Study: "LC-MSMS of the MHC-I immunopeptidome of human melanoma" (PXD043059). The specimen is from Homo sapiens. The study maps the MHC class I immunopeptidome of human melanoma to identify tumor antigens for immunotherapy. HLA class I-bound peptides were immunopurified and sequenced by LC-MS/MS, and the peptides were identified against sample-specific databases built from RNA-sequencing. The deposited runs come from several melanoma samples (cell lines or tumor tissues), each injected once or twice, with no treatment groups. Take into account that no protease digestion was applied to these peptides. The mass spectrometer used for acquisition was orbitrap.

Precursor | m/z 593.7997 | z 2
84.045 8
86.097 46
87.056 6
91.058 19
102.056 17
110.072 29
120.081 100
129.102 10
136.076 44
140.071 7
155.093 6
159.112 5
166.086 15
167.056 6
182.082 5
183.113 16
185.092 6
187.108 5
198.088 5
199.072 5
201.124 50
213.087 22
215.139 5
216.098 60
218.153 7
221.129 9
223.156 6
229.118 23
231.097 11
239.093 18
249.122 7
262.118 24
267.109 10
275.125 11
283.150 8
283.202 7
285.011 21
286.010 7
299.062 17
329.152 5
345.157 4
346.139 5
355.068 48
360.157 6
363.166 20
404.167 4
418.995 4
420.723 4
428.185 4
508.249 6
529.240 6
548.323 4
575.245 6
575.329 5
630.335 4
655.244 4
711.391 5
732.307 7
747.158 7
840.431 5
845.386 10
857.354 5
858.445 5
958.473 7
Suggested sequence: EVILHHEYF (confidence 0.99)
PTMs: none
Precursor mass error: +2.5 ppm
Bond coverage: 5 of 8
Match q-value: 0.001
Annotated peaks:
84.045 8 Imm-E-H2O
86.097 46 Imm-L/I
87.056 6 unknown
91.058 19 unknown
102.056 17 a1
110.072 29 Imm-H
120.081 100 Imm-F
129.102 10 unknown
136.076 44 Imm-Y
140.071 7 unknown
155.093 6 unknown
159.112 5 unknown
166.086 15 y1
167.056 6 unknown
182.082 5 unknown
183.113 16 unknown
185.092 6 unknown
187.108 5 unknown
198.088 5 unknown
199.072 5 unknown
201.124 50 a2
213.087 22 unknown
215.139 5 unknown
216.098 60 unknown
218.153 7 unknown
221.129 9 unknown
223.156 6 unknown
229.118 23 b2
231.097 11 unknown
239.093 18 unknown
249.122 7 unknown
262.118 24 unknown
267.109 10 internal HE
275.125 11 internal HH
283.150 8 unknown
283.202 7 unknown
285.011 21 unknown
286.010 7 unknown
299.062 17 unknown
329.152 5 y2
345.157 4 unknown
346.139 5 unknown
355.068 48 unknown
360.157 6 unknown
363.166 20 unknown
404.167 4 internal HHE
418.995 4 unknown
420.723 4 b7-H2O^2
428.185 4 unknown
508.249 6 unknown
529.240 6 unknown
548.323 4 unknown
575.245 6 unknown
575.329 5 unknown
630.335 4 unknown
655.244 4 unknown
711.391 5 b6-H2O
732.307 7 y5
747.158 7 unknown
840.431 5 b7-H2O
845.386 10 y6
857.354 5 unknown
858.445 5 b7
958.473 7 y7